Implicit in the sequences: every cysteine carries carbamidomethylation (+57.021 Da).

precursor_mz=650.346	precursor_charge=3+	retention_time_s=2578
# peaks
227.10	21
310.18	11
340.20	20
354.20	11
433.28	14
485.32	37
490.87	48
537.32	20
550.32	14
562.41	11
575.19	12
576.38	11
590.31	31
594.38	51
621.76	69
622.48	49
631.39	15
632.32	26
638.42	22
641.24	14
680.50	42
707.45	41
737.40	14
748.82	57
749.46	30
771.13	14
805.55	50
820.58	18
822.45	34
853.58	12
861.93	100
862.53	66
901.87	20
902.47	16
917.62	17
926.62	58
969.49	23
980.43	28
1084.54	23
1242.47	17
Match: PELLHFQDFDIGKVYK
P(correct): 99%
Modifications: none | Theoretical neutral mass: 1948.0094 Da | Precursor neutral mass: 1948.016 Da
Peak assignments: 861.93 = y14(2+); 621.76 = b10(2+); 926.62 = y15(2+); 748.82 = y12(2+); 594.38 = y5; 805.55 = y13(2+); 490.87 = b8(2+); 680.50 = y11(2+); 707.45 = y6; 485.32 = y8(2+); 822.45 = y7; 590.31 = b5; 980.43 = b8; 1084.54 = y9; 969.49 = y8; 227.10 = b2; 901.87 = b15(2+); 340.20 = b3; 537.32 = y4; 820.58 = b14(2+); 917.62 = y15-H2O(2+); 1242.47 = b10; 737.40 = b6; 771.13 = b13(2+); 433.28 = b7(2+); 575.19 = y14(3+); 562.41 = a5; 354.20 = y6(2+); 310.18 = y2

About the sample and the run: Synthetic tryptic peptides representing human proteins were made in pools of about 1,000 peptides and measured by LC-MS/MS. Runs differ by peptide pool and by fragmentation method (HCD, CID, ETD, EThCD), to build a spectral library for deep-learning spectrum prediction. Sample conditions: run type: standard; material: synthetic tryptic peptide pool. The instrument in this experiment was Orbitrap Fusion ETD; ions were fragmented by CID. Fragment tolerance: 0.5 m/z. Source: synthetic peptides.